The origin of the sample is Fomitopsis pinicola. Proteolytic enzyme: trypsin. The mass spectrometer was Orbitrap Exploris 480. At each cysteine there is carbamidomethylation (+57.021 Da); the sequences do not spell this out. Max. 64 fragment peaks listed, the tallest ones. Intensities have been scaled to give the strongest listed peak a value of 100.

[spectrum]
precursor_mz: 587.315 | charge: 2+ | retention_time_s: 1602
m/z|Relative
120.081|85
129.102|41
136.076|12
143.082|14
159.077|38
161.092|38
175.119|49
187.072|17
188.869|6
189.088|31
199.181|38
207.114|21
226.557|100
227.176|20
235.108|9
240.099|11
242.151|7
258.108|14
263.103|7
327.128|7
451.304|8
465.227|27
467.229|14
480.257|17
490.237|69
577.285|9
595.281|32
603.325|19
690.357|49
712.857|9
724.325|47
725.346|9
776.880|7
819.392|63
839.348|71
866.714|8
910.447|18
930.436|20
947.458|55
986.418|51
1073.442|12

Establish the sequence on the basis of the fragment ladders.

The precursor at m/z 587.315 with charge 2+ has a neutral mass of 1172.615 Da.

y series, C-terminal end first, starting from the mass of water plus a proton (19.018):
y1 175.119: +156.101 = R
y? 490.237: +315.118 = a gap (could be E + W, in either order)
y? 603.325: +113.088 = L/I
y? 690.357: +87.032 = S
y? 819.392: +129.035 = E
y? 947.458: +128.066 = Q
The whole peptide (MH+) lies 226.16 above the last y ion, matching possibly L/I + L/I

What the steps support is [gap 226.16]QESL[gap 315.118]R; they leave the rest open. Each L may be isoleucine.

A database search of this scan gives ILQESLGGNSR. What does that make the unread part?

- IL: calculated 226.168, observed 226.16
- GGNS: calculated 315.118, observed 315.118
Whole peptide: calculated 1172.615 Da, measured 1172.615.

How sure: very strong, 99%
Fragment matches:
175.119,y1
199.181,a2
227.176,b2
465.227,y9-H2O^2
490.237,y5
603.325,y6
690.357,y7
819.392,y8
930.436,y9-NH3
947.458,y9
Further peaks fit a co-eluting peptide: TSFDEQYER (2+), giving b2 189.088, y3 467.229, y4 595.281, y5 724.325, y7 986.418